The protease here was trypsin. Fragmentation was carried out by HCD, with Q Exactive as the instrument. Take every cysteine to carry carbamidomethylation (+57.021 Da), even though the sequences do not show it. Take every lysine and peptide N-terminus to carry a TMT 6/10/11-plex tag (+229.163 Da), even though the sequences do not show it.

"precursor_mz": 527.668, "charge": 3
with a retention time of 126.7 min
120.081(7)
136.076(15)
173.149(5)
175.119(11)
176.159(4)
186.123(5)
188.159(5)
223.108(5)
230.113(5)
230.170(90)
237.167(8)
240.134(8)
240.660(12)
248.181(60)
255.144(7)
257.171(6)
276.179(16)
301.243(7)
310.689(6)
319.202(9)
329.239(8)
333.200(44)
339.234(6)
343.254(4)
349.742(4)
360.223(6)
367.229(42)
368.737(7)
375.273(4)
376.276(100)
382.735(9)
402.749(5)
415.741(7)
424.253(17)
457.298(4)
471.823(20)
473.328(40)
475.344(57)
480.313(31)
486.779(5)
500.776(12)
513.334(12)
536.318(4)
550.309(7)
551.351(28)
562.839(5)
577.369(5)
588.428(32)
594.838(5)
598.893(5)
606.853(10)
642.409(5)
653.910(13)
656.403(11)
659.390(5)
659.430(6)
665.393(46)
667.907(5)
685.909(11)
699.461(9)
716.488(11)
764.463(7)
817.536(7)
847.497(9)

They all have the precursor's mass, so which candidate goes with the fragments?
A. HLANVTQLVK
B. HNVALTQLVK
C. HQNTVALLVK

Candidate A: HLANVTQLVK.

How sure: 99%
Peaks accounted for:
- 376.276: y1
- 230.170: cleaved tag
- 475.344: y2
- 665.393: b4
- 333.200: b4^2+
- 367.229: b1
- 588.428: y3
- 480.313: b2
- 551.351: b3
- 424.253: b6-H2O^2+
- 276.179: b3^2+
- 240.660: b2^2+
- 716.488: y4
- 382.735: b5^2+
- 699.461: y4-NH3
- 847.497: b6-H2O
- 764.463: b5
- 817.536: y5
- 339.234: a1
- 230.113: int. TQ